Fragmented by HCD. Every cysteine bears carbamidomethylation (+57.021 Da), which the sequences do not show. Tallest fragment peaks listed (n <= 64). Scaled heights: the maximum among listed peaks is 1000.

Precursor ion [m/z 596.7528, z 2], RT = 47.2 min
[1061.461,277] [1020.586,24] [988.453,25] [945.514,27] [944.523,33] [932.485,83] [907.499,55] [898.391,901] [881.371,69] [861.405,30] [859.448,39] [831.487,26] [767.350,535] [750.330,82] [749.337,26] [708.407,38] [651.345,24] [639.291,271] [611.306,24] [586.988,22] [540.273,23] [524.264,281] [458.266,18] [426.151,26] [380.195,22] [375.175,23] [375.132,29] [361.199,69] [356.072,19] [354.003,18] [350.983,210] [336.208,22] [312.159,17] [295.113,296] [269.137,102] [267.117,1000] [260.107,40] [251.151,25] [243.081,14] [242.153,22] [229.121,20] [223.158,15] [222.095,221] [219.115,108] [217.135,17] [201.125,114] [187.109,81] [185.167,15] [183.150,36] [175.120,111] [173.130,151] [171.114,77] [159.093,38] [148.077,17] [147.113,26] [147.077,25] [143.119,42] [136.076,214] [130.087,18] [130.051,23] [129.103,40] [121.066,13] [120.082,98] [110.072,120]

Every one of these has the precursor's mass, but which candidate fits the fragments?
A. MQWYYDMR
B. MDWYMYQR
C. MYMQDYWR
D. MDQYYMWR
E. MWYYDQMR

C
Counting the matched b and y ions gives 3 for A, 2 for B, 9 for C, 4 for D and 2 for E.

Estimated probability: 99%
Fragment annotation: {"175.120": "y1", "361.199": "y2", "524.264": "y3", "639.291": "y4", "767.350": "y5", "898.391": "y6", "1061.461": "y7", "295.113": "b2", "426.151": "b3", "749.337": "y5-H2O", "750.330": "y5-NH3", "375.175": "y5-H2O++", "881.371": "y6-NH3", "267.117": "a2", "260.107": "int(MQ)", "375.132": "int(MQD)", "136.076": "imm. Y", "159.093": "imm. W"}